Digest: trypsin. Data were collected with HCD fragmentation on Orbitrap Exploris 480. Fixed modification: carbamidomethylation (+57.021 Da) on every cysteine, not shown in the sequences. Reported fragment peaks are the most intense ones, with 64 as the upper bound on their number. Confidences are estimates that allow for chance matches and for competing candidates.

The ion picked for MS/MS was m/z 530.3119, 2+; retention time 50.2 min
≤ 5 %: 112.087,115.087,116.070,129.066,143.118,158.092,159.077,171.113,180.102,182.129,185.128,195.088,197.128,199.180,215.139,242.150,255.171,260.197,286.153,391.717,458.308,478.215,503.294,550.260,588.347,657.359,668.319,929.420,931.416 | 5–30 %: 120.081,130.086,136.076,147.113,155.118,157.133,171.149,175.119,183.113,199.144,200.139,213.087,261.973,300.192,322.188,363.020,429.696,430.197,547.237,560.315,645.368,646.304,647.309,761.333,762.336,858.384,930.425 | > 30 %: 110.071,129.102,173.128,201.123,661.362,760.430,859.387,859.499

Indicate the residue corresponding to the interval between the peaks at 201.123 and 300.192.
The match is valine (V): gap 99.069, residue mass 99.068.

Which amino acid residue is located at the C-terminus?
Arginine [R].

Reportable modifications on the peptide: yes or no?
The answer is no.

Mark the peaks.
R-NH3 immonium (112.087) | y1-NH3 (158.092) | internal TG (159.077) | internal VV-CO (171.149) | a2 (173.128) | y1 (175.119) | b2-H2O (183.113) | internal VV (199.144) | b2 (201.123) | internal LQ (242.150) | y2-NH3 (286.153) | b3 (300.192) | y4 (503.294) | y5 (560.315) | y6 (661.362) | y7 (760.430) | y8 (859.499)

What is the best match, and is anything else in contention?
SIVVTGSLQR (secure, 99%)

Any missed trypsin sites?
No site was missed.

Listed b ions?
b2 and b3.

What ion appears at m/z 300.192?
m/z 300.192 is b3: the first 3 residues (SIV), charge 1+.

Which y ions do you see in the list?
y1, y4, y5, y6, y7 and y8.